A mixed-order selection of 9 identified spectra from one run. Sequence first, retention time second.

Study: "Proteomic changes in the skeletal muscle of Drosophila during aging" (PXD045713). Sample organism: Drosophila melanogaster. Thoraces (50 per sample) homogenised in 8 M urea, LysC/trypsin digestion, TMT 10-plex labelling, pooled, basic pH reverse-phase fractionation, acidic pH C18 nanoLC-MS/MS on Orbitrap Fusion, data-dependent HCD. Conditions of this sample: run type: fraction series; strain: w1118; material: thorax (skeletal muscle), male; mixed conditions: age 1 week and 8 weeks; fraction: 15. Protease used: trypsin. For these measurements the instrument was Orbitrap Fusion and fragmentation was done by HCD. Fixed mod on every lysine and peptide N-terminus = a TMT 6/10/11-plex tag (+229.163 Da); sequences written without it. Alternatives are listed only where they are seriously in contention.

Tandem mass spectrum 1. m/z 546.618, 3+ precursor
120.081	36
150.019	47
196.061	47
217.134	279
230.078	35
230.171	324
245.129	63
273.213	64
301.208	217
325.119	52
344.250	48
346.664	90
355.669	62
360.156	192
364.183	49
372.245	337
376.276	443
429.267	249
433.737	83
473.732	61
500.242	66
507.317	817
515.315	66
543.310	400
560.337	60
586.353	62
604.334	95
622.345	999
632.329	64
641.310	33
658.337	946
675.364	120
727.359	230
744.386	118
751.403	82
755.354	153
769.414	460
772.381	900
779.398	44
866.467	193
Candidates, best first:
1. AAGNDNPFDMK - 0.99
Peak labels:
120.081	36 "imm F"
150.019	47 "unknown"
196.061	47 "unknown"
217.134	279 "PF-28 internal"
230.078	35 "ND internal"
230.171	324 "intact tag"
245.129	63 "PF internal"
273.213	64 "a1"
301.208	217 "b1"
325.119	52 "unknown"
344.250	48 "a2"
346.664	90 "unknown"
355.669	62 "unknown"
360.156	192 "PFD internal"
364.183	49 "unknown"
372.245	337 "b2"
376.276	443 "y1"
429.267	249 "b3"
433.737	83 "y5^2"
473.732	61 "unknown"
500.242	66 "unknown"
507.317	817 "y2"
515.315	66 "a4"
543.310	400 "b4"
560.337	60 "unknown"
586.353	62 "unknown"
604.334	95 "y3-18"
622.345	999 "y3"
632.329	64 "unknown"
641.310	33 "b5-17"
658.337	946 "b5"
675.364	120 "unknown"
727.359	230 "unknown"
744.386	118 "a6"
751.403	82 "y4-18"
755.354	153 "b6-17"
769.414	460 "y4"
772.381	900 "b6"
779.398	44 "unknown"
866.467	193 "y5"
Recorded at 57.4 min

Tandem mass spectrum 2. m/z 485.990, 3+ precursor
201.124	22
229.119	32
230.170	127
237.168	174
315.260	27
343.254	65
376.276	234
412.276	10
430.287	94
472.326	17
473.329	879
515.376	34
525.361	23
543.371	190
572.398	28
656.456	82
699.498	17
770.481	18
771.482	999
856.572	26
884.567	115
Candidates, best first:
1. ISILDIVPK - 0.99
Peak labels:
201.124	22 "SI internal"
229.119	32 "LD internal"
230.170	127 "intact tag"
237.168	174 "y2^2"
315.260	27 "a1"
343.254	65 "b1"
376.276	234 "y1"
412.276	10 "b2-18"
430.287	94 "b2"
472.326	17 "unknown"
473.329	879 "y2"
515.376	34 "a3"
525.361	23 "b3-18"
543.371	190 "b3"
572.398	28 "y3"
656.456	82 "b4"
699.498	17 "unknown"
770.481	18 "unknown"
771.482	999 "b5"
856.572	26 "a6"
884.567	115 "b6"
Recorded at 124.4 min

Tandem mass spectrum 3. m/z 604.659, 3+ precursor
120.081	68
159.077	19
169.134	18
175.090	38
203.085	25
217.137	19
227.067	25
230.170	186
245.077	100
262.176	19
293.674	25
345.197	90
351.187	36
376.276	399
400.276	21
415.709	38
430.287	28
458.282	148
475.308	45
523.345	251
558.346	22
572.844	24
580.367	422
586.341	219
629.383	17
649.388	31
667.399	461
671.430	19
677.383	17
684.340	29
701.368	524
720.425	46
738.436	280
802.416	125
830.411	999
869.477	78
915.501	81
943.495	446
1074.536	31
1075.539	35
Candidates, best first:
1. DLQDELMASGFK - 0.99
Peak labels:
120.081	68 "imm F"
159.077	19 "AS internal"
169.134	18 "unknown"
175.090	38 "MA-28 internal"
203.085	25 "MA internal"
217.137	19 "unknown"
227.067	25 "DE-18 internal"
230.170	186 "intact tag"
245.077	100 "DE internal"
262.176	19 "y2^2"
293.674	25 "unknown"
345.197	90 "b1"
351.187	36 "unknown"
376.276	399 "y1"
400.276	21 "unknown"
415.709	38 "unknown"
430.287	28 "a2"
458.282	148 "b2"
475.308	45 "unknown"
523.345	251 "y2"
558.346	22 "a3"
572.844	24 "unknown"
580.367	422 "y3"
586.341	219 "b3"
629.383	17 "unknown"
649.388	31 "y4-18"
667.399	461 "y4"
671.430	19 "unknown"
677.383	17 "unknown"
684.340	29 "b4-17"
701.368	524 "b4"
720.425	46 "y5-18"
738.436	280 "y5"
802.416	125 "a5"
830.411	999 "b5"
869.477	78 "y6"
915.501	81 "a6"
943.495	446 "b6"
1074.536	31 "b7"
1075.539	35 "b7 iso1"
Recorded at 92.3 min

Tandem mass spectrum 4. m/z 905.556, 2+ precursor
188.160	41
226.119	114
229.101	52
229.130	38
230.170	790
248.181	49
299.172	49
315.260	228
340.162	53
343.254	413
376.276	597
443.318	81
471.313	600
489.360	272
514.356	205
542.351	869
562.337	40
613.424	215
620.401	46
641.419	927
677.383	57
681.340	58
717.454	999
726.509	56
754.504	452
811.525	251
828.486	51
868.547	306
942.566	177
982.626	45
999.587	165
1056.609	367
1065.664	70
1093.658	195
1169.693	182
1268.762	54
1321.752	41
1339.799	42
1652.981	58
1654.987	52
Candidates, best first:
1. LQAVIGGPQPMIK - 0.99
Peak labels:
188.160	41 "unknown"
226.119	114 "PQ internal"
229.101	52 "PM internal"
229.130	38 "unknown"
230.170	790 "intact tag"
248.181	49 "unknown"
299.172	49 "QAV internal"
315.260	228 "a1"
340.162	53 "GGPQ internal"
343.254	413 "b1"
376.276	597 "y1"
443.318	81 "a2"
471.313	600 "b2"
489.360	272 "y2"
514.356	205 "a3"
542.351	869 "b3"
562.337	40 "unknown"
613.424	215 "a4"
620.401	46 "y3"
641.419	927 "b4"
677.383	57 "unknown"
681.340	58 "unknown"
717.454	999 "y4"
726.509	56 "a5"
754.504	452 "b5"
811.525	251 "b6"
828.486	51 "y5-17"
868.547	306 "b7"
942.566	177 "y6"
982.626	45 "unknown"
999.587	165 "y7"
1056.609	367 "y8"
1065.664	70 "a9"
1093.658	195 "b9"
1169.693	182 "y9"
1268.762	54 "y10"
1321.752	41 "b11"
1339.799	42 "y11"
1652.981	58 "unknown"
1654.987	52 "unknown"
Recorded at 94.8 min

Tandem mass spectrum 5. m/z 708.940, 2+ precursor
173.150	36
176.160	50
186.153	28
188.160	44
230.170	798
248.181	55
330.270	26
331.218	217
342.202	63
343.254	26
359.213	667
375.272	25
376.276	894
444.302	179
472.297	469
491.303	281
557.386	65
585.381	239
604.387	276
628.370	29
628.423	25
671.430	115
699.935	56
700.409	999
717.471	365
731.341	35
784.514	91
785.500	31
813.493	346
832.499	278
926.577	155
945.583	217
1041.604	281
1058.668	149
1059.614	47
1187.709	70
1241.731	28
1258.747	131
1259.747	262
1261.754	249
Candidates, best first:
1. EIIDIIDK - 0.99
Peak labels:
173.150	36 "unknown"
176.160	50 "unknown"
186.153	28 "unknown"
188.160	44 "unknown"
230.170	798 "intact tag"
248.181	55 "unknown"
330.270	26 "unknown"
331.218	217 "a1"
342.202	63 "IID internal"
343.254	26 "unknown"
359.213	667 "b1"
375.272	25 "unknown"
376.276	894 "y1"
444.302	179 "a2"
472.297	469 "b2"
491.303	281 "y2"
557.386	65 "a3"
585.381	239 "b3"
604.387	276 "y3"
628.370	29 "unknown"
628.423	25 "unknown"
671.430	115 "unknown"
699.935	56 "parent-18^2"
700.409	999 "b4"
717.471	365 "y4"
731.341	35 "unknown"
784.514	91 "unknown"
785.500	31 "a5"
813.493	346 "b5"
832.499	278 "y5"
926.577	155 "b6"
945.583	217 "y6"
1041.604	281 "b7"
1058.668	149 "y7"
1059.614	47 "unknown"
1187.709	70 "unknown"
1241.731	28 "unknown"
1258.747	131 "unknown"
1259.747	262 "unknown"
1261.754	249 "unknown"
Recorded at 97.7 min

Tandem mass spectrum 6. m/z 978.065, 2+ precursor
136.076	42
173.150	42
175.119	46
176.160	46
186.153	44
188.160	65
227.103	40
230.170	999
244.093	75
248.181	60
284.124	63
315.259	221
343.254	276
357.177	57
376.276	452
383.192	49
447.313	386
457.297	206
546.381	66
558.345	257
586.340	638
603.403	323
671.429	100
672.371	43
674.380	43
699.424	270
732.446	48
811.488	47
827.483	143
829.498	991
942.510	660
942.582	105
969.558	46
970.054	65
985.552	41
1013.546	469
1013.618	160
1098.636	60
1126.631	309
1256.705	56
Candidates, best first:
1. INEIQDALPEGVAK - 0.99
Peak labels:
136.076	42 "unknown"
173.150	42 "unknown"
175.119	46 "unknown"
176.160	46 "unknown"
186.153	44 "unknown"
188.160	65 "unknown"
227.103	40 "PE internal"
230.170	999 "intact tag"
244.093	75 "NE internal"
248.181	60 "unknown"
284.124	63 "PEG internal"
315.259	221 "a1"
343.254	276 "b1"
357.177	57 "NEI internal"
376.276	452 "y1"
383.192	49 "PEGV internal"
447.313	386 "y2"
457.297	206 "b2"
546.381	66 "y3"
558.345	257 "a3"
586.340	638 "b3"
603.403	323 "y4"
671.429	100 "a4"
672.371	43 "unknown"
674.380	43 "unknown"
699.424	270 "b4"
732.446	48 "y5"
811.488	47 "y6-18"
827.483	143 "b5"
829.498	991 "y6"
942.510	660 "b6"
942.582	105 "y7"
969.558	46 "parent-17^2"
970.054	65 "parent-17^2 iso1"
985.552	41 "a7"
1013.546	469 "b7"
1013.618	160 "y8"
1098.636	60 "a8"
1126.631	309 "b8"
1256.705	56 "y10"
Recorded at 86.7 min

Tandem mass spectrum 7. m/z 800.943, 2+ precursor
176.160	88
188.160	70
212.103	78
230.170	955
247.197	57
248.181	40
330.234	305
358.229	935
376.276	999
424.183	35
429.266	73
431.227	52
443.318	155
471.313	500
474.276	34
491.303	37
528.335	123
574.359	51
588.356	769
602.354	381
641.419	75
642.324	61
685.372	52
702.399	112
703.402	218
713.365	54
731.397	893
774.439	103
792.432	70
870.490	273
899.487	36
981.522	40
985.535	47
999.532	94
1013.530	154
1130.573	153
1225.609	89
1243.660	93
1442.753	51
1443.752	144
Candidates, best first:
1. QIMEAPNPDK - 0.98
Peak labels:
176.160	88 "unknown"
188.160	70 "unknown"
212.103	78 "PN internal"
230.170	955 "intact tag"
247.197	57 "unknown"
248.181	40 "unknown"
330.234	305 "a1"
358.229	935 "b1"
376.276	999 "y1"
424.183	35 "PNPD internal"
429.266	73 "unknown"
431.227	52 "unknown"
443.318	155 "a2"
471.313	500 "b2"
474.276	34 "y2-17"
491.303	37 "y2"
528.335	123 "unknown"
574.359	51 "a3"
588.356	769 "y3"
602.354	381 "b3"
641.419	75 "unknown"
642.324	61 "unknown"
685.372	52 "y4-17"
702.399	112 "y4"
703.402	218 "a4"
713.365	54 "unknown"
731.397	893 "b4"
774.439	103 "unknown"
792.432	70 "parent-17^2"
870.490	273 "y6"
899.487	36 "b6"
981.522	40 "y7-18"
985.535	47 "a7"
999.532	94 "y7"
1013.530	154 "b7"
1130.573	153 "y8"
1225.609	89 "b9"
1243.660	93 "y9"
1442.753	51 "unknown"
1443.752	144 "unknown"
Recorded at 45.7 min

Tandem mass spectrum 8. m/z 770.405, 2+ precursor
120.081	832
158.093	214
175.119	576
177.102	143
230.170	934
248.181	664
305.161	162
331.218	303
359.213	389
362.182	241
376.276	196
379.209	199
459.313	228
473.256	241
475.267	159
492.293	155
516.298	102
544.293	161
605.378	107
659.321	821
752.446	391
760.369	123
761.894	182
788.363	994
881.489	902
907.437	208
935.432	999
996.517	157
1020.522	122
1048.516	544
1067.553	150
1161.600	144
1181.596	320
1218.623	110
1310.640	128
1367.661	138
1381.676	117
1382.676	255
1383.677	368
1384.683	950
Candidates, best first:
1. ENADEFLLGFR - 0.99
Peak labels:
120.081	832 "imm F"
158.093	214 "y1-17"
175.119	576 "y1"
177.102	143 "unknown"
230.170	934 "intact tag"
248.181	664 "unknown"
305.161	162 "y2-17"
331.218	303 "a1"
359.213	389 "b1"
362.182	241 "y3-17"
376.276	196 "unknown"
379.209	199 "y3"
459.313	228 "unknown"
473.256	241 "b2"
475.267	159 "y4-17"
492.293	155 "y4"
516.298	102 "a3"
544.293	161 "b3"
605.378	107 "y5"
659.321	821 "b4"
752.446	391 "y6"
760.369	123 "a5"
761.894	182 "parent-17^2"
788.363	994 "b5"
881.489	902 "y7"
907.437	208 "a6"
935.432	999 "b6"
996.517	157 "y8"
1020.522	122 "a7"
1048.516	544 "b7"
1067.553	150 "y9"
1161.600	144 "b8"
1181.596	320 "y10"
1218.623	110 "b9"
1310.640	128 "unknown"
1367.661	138 "unknown"
1381.676	117 "unknown"
1382.676	255 "unknown"
1383.677	368 "unknown"
1384.683	950 "unknown"
Recorded at 95.7 min

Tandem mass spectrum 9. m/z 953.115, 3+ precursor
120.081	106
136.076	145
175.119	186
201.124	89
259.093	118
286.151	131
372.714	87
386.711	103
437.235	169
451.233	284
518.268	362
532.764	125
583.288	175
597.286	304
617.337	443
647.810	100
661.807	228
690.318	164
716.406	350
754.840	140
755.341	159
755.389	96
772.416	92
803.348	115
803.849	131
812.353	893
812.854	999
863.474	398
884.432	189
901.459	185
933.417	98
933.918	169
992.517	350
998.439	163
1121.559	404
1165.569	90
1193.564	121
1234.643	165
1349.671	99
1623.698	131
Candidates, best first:
1. RQEEEYEEGEDIEEFVVSQQR - 0.99
Peak labels:
120.081	106 "imm F"
136.076	145 "imm Y"
175.119	186 "y1"
201.124	89 "unknown"
259.093	118 "EE internal"
286.151	131 "y2-17"
372.714	87 "unknown"
386.711	103 "b4^2"
437.235	169 "unknown"
451.233	284 "b5^2"
518.268	362 "y4"
532.764	125 "b6^2"
583.288	175 "unknown"
597.286	304 "b7^2"
617.337	443 "y5"
647.810	100 "unknown"
661.807	228 "b8^2"
690.318	164 "b9^2"
716.406	350 "y6"
754.840	140 "b10^2"
755.341	159 "b10^2 iso1"
755.389	96 "b4-17"
772.416	92 "b4"
803.348	115 "b11-18^2"
803.849	131 "b11-18^2 iso1"
812.353	893 "b11^2"
812.854	999 "b11^2 iso1"
863.474	398 "y7"
884.432	189 "b5-17"
901.459	185 "b5"
933.417	98 "b13^2"
933.918	169 "b13^2 iso1"
992.517	350 "y8"
998.439	163 "unknown"
1121.559	404 "y9"
1165.569	90 "a7"
1193.564	121 "b7"
1234.643	165 "y10"
1349.671	99 "y11"
1623.698	131 "b11"
Recorded at 66.9 min